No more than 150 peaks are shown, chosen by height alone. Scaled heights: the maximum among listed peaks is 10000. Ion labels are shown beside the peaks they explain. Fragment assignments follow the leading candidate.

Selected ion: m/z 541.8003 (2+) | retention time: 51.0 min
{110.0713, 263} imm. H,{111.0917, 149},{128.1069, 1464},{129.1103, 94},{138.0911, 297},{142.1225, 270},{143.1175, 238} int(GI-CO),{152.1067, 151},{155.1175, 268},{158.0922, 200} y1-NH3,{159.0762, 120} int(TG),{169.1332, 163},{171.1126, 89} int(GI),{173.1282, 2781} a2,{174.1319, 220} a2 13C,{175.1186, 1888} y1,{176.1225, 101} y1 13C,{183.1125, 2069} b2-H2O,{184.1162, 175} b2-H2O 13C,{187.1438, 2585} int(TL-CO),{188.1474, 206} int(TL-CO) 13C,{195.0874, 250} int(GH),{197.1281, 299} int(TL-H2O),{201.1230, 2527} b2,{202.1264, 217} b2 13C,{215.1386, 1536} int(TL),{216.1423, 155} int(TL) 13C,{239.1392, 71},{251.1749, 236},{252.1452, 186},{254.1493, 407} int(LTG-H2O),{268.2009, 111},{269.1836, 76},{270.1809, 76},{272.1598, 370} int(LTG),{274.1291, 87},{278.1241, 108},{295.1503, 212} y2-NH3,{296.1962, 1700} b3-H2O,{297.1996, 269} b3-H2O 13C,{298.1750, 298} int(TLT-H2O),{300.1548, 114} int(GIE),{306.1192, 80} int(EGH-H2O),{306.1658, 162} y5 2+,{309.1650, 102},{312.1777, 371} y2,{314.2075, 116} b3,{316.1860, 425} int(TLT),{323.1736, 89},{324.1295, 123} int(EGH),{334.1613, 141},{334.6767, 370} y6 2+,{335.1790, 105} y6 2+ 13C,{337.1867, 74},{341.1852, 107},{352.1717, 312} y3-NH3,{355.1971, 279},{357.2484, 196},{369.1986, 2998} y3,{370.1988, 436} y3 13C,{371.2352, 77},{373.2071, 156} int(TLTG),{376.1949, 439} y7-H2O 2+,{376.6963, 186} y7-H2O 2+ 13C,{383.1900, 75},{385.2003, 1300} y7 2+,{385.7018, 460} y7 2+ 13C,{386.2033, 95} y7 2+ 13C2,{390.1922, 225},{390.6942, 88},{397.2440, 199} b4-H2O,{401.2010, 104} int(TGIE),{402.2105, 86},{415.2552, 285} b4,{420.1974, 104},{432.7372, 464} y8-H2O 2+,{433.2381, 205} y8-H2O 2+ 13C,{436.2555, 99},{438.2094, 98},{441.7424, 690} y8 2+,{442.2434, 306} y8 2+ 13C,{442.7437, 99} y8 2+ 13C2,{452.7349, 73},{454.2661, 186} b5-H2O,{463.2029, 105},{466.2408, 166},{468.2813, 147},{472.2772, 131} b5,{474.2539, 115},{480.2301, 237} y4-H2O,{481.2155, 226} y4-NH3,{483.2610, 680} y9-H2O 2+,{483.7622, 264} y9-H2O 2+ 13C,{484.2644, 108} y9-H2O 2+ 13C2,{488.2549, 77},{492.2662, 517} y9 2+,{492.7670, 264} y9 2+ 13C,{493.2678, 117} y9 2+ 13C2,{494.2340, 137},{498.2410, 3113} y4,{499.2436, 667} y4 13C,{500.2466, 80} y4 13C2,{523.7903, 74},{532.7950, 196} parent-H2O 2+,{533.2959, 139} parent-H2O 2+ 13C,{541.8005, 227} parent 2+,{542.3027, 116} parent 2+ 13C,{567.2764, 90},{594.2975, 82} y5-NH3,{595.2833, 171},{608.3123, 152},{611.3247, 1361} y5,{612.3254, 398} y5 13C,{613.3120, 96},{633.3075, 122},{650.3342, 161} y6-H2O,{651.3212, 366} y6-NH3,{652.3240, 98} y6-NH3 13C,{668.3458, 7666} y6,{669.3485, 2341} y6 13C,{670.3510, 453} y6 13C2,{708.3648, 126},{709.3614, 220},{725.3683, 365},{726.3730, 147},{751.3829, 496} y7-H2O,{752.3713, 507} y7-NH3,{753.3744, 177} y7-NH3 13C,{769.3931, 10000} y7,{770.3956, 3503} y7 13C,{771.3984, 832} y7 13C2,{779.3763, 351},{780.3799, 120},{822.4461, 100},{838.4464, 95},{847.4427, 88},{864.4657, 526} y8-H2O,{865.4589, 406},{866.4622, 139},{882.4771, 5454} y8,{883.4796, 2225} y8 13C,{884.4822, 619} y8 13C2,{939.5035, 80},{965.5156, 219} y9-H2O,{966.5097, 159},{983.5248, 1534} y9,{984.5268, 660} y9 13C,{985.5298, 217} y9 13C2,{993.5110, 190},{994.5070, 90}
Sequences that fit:
1. VTLTGIEGHR	99%
Modifications: none
Molecular formula: C46H79N15O15
Mass error: -1.8 ppm
Matched intensity: 89%
Source protein: Hexokinase-3 (HK3, P52790)
Observed mass: 1081.586 Da
Order not fixed by the main ion series: none

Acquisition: organism=Homo sapiens. Fragmentation mode: HCD.